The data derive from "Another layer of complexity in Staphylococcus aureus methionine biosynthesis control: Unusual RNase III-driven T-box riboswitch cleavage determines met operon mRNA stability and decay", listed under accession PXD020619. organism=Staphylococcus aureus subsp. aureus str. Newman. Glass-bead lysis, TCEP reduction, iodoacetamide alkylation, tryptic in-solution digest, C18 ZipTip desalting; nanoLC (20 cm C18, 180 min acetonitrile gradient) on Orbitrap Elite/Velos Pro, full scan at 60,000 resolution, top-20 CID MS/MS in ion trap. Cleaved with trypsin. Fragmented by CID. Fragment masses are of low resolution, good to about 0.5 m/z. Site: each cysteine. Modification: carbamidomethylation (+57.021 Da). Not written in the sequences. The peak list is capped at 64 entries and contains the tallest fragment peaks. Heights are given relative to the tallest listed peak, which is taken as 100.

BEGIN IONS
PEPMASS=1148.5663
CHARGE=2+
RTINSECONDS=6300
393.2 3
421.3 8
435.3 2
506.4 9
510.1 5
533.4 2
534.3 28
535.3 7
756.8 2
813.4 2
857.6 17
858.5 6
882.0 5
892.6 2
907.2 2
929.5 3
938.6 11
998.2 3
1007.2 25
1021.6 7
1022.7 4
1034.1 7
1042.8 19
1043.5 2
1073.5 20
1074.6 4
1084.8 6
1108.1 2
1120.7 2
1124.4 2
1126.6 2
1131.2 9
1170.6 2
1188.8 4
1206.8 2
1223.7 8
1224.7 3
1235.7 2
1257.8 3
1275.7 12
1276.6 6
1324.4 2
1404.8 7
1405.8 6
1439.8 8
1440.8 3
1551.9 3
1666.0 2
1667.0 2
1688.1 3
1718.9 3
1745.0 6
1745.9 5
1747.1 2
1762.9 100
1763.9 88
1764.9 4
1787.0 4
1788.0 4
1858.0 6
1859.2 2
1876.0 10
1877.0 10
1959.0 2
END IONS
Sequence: VIAHLPNFESDTDTFVATYR
Certainty: very high
Mods: none; Precursor mass error: +0.4 ppm; Matched intensity: 83%; Cleavages seen: 12 of 19; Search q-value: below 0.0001; From protein: Uncharacterized protein (NWMN_0647, A0A0H3K6N5); Protein positions: 41-60; Species: Staphylococcus aureus; Precursor neutral mass: 2295.118 Da; Residues whose order the peaks leave open: V1-I2, P6-N7, S10-D11, T12-D13, T14-F15, A17-T18, Y19-R20
Interpreted peaks:
* 421.3 = b4
* 506.4 = a5
* 534.3 = b5
* 535.3 = b5 iso1
* 857.6 = y7
* 858.5 = y7 iso1
* 882.0 = y15(2+)
* 892.6 = b8
* 938.6 = y16(2+)
* 1007.2 = y17(2+)
* 1021.6 = b9
* 1022.7 = b9 iso1
* 1042.8 = y18(2+)
* 1073.5 = y9
* 1074.6 = y9 iso1
* 1170.6 = y10-H2O
* 1223.7 = b11
* 1224.7 = b11 iso1
* 1275.7 = y11
* 1276.6 = y11 iso1
* 1404.8 = y12
* 1405.8 = y12 iso1
* 1439.8 = b13
* 1440.8 = b13 iso1
* 1551.9 = y13
* 1688.1 = b15
* 1745.0 = y15-H2O
* 1762.9 = y15
* 1763.9 = y15 iso1
* 1787.0 = b16
* 1788.0 = b16 iso1
* 1876.0 = y16
* 1877.0 = y16 iso1
* 1959.0 = b18